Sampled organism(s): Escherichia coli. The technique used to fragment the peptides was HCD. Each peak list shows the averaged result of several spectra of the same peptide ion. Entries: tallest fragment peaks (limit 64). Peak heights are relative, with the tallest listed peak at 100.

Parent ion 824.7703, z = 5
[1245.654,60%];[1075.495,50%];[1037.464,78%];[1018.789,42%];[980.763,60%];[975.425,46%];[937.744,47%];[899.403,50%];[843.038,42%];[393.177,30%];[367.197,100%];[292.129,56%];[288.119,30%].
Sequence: GYATDIEM(ox)IGIEDGIVEFHRNNETTSC(cam)KYDYDGYK - 0.60; alternatively other - 0.40
Fragment assignments: 367.197 [y3], 1037.464 [y26^3], 980.763 [y24^3], 292.129 [b3], 899.403 [y22^3], 937.744 [y23^3], 393.177 [b4], 288.119 [int ATD]